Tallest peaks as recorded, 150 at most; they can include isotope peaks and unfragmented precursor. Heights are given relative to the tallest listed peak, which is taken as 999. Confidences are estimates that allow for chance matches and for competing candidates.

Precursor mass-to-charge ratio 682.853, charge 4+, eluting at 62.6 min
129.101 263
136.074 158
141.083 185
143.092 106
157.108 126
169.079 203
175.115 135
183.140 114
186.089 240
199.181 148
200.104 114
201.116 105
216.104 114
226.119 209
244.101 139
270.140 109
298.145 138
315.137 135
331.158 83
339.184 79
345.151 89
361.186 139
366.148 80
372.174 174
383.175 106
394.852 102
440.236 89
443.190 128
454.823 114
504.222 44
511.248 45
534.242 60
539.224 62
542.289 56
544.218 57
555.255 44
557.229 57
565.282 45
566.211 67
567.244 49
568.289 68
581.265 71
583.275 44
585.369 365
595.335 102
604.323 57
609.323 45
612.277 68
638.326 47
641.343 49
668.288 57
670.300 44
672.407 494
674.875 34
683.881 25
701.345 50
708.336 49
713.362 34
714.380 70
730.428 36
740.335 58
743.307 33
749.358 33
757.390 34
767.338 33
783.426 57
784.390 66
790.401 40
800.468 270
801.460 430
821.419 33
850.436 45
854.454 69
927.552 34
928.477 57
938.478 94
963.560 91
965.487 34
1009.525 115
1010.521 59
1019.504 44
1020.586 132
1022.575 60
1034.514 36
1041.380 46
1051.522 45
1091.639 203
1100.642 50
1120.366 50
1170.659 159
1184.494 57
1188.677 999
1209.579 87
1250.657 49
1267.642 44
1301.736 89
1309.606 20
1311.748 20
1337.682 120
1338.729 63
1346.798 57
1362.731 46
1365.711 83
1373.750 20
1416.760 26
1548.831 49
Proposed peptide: ANEQIEVANNTDQIPAGYKSPLLSR
Estimated probability: 0.90
Calculated mass: 2727.3828 Da | Backbone bonds with an ion: 11 of 24 | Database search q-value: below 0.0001 | Protein: Predicted aminomethyltransferase related to GcvT (Cgl2581, Q8NMJ2) | Neutral mass: 2727.383 Da | Residues the ladder does not order: A1-N2, I5-V7, A8-Q13, Y18-K19, P21-R25
Peak identities: 585.369 is y5, 672.407 is y6, 963.560 is y8, 1020.586 is y9, 1091.639 is y10, 1188.677 is y11, 1301.736 is y12, 604.323 is y22++++, 186.089 is b2, 315.137 is b3, 443.190 is b4, 784.390 is b7, 157.108 is y1-H2O, 1170.659 is y11-H2O, 928.477 is y17-H2O++, 668.288 is b6-NH3, 226.119 is int. PAG, 136.074 is imm(Y)

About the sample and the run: Sample origin: Corynebacterium glutamicum ATCC 13032. The sample: strain: ATCC 13032; genotype: wild type; material: cells; medium: glucose minimal medium; time: late exponential phase; treatment: regular iron; dose: 36 µM iron. The proteins were cleaved with trypsin. The spectra were recorded on TripleTOF 6600.